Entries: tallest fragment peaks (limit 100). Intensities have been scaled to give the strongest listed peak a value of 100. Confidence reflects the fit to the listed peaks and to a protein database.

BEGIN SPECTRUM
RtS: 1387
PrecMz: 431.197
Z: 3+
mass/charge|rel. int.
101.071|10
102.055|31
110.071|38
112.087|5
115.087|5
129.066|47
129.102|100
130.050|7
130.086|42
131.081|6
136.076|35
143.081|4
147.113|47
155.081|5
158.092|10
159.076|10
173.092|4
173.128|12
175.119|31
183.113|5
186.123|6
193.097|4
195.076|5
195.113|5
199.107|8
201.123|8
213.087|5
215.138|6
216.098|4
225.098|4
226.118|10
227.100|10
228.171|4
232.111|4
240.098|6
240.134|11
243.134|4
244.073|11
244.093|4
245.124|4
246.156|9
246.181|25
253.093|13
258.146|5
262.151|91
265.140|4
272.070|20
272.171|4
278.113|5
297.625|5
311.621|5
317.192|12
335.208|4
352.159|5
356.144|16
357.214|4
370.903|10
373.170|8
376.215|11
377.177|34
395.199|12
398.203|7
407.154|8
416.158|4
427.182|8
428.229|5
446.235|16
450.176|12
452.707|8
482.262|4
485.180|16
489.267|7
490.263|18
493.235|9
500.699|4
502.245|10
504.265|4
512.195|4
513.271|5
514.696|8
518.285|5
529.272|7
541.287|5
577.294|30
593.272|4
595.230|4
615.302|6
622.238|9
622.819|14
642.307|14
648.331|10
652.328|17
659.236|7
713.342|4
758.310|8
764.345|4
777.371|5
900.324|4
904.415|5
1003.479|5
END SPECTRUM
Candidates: {"QC(+57.02)VDHYNEVK": 0.99}
Modifications: carbamidomethylation on C2 | Calculated monoisotopic mass: 1290.5663 Da | Intensity explained: 42% | Bond coverage: 7 of 9 | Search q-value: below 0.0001 | From protein: NADH dehydrogenase [ubiquinone] 1 alpha subcomplex subunit 10, mitochondrial (NDUFA10, O95299) | Protein positions: 182-191 | Protein's organism: Homo sapiens | Precursor neutral mass: 1290.569 Da
Ion assignments: [(147.11, "y1"), (246.18, "y2"), (489.27, "y4"), (652.33, "y5"), (395.20, "y6²⁺"), (904.42, "y7"), (452.71, "y7²⁺"), (1003.48, "y8"), (502.25, "y8²⁺"), (129.10, "y1-H2O"), (130.09, "y1-NH3"), (228.17, "y2-H2O"), (357.21, "y3-H2O"), (493.24, "y8-H2O²⁺"), (272.07, "b2-NH3"), (485.18, "b4-H2O"), (622.24, "b5-H2O"), (311.62, "b5-H2O²⁺"), (900.32, "b7-NH3"), (450.18, "b7-H2O²⁺"), (514.70, "b8-H2O²⁺"), (101.07, "a1"), (352.16, "int. VDH"), (407.15, "int. YNE"), (416.16, "int. DHY"), (512.20, "int. C(+57.02)VDH"), (102.06, "imm. E"), (110.07, "imm. H"), (136.08, "imm. Y")]
Apparently also in the isolation window: TGKPEEASLDSR (3+), giving b2 159.08, y1 175.12, y2 262.15, y3 377.18, y4 490.26, y5 577.29, b6 642.31, y6 648.33, b7 713.34, y7 777.37

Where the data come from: Sample: Homo sapiens. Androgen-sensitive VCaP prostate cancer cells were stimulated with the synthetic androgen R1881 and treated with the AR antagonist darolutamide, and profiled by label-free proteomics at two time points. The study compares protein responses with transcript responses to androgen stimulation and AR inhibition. Sample conditions: strain: VCaP; material: prostate cancer cell line. Digestion of the proteins employed trypsin. Fragmentation by HCD; spectra measured on Q Exactive Plus.